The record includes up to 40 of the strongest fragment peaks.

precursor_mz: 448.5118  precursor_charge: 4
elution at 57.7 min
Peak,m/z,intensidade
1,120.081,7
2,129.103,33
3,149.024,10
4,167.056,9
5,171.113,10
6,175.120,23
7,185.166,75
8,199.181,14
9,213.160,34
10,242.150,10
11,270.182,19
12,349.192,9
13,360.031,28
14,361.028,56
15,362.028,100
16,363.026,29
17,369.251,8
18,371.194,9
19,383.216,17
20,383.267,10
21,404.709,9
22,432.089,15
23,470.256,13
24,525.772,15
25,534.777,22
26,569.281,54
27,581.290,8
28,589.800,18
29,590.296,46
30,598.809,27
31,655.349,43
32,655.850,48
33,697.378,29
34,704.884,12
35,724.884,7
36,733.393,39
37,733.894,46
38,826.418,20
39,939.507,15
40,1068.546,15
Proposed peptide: VLLGVIQELEKGEAHR (99%)
Modified residues: none
Calculated monoisotopic mass: 1790.0050 Da
Share of listed intensity explained: 69%
Protein: Inhibitory synaptic factor 2A (INSYN2A, Q6ZSG2)
Protein positions: 378-393
Observed mass: 1790.018 Da
Stretches of unproven order: V1-L2, G12-E13, A14-H15
Peak identities: a2 at 185.166 | y5 at 569.281 | y11^2+ M+1 at 655.850 | y10-NH3^2+ at 590.296 | y13^2+ M+1 at 733.894 | y11^2+ at 655.349 | y13^2+ at 733.393 | b2 at 213.160 | y6 at 697.378 | y10^2+ at 598.809 | y1 at 175.120 | y9^2+ at 534.777 | y7 at 826.418 | LGV internal at 270.182 | y10-H2O^2+ at 589.800 | y3 at 383.216 | y9 at 1068.546 | y8 at 939.507 | y9-H2O^2+ at 525.772 | y8^2+ at 470.256 | y12^2+ at 704.884 | b4 at 383.267 | LG internal at 171.113 | IQ internal at 242.150 | y6^2+ at 349.192 | IQE internal at 371.194 | y7-H2O^2+ at 404.709 | y13-NH3^2+ at 724.884

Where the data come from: Source species: Homo sapiens. The protease here was trypsin. Fragmentation mode: HCD.